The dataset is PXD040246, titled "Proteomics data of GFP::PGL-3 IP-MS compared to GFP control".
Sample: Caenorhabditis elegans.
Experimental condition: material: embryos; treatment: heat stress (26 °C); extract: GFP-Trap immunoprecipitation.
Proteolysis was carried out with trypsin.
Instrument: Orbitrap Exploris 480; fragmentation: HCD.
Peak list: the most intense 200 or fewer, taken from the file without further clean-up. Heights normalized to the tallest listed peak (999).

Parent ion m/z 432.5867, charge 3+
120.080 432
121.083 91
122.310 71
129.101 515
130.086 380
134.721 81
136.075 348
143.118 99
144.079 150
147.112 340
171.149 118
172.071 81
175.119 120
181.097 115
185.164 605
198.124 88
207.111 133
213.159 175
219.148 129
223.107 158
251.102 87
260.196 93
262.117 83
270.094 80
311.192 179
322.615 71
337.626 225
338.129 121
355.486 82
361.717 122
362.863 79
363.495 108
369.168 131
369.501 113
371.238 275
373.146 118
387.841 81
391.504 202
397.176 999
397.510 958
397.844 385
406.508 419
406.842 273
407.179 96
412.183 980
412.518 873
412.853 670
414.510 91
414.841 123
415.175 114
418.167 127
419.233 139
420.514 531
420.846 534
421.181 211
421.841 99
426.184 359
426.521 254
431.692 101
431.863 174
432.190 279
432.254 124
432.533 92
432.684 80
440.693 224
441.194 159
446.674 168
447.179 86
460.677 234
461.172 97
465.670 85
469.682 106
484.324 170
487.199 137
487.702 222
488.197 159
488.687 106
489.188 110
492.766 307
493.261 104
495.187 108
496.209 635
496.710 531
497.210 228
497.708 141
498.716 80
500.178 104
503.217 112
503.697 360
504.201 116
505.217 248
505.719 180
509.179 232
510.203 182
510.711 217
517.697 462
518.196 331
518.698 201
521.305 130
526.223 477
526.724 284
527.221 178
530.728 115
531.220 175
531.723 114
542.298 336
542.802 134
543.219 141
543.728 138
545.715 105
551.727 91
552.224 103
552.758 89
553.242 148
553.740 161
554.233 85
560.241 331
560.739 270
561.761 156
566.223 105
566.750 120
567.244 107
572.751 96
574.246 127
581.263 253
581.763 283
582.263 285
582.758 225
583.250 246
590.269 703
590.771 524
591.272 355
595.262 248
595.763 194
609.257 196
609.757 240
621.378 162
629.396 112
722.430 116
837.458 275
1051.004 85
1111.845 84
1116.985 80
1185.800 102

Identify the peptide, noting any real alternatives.
LVVFDTHLPVR
How sure: 0.99
Close rivals: -

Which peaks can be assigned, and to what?
mz,ion
120.080,immonium F
121.083,immonium F isotope
175.119,y1
185.164,a2
213.159,b2
311.192,y5^2
361.717,y6^2
371.238,y3
419.233,y7^2
484.324,y4
492.766,y8^2
542.298,y9^2
542.802,y9^2 isotope
621.378,y5
722.430,y6
837.458,y7

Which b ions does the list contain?
b2.

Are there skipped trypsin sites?
No site was missed.

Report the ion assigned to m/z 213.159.
m/z 213.159, ion b2, the first 2 residues (LV), charge 1+.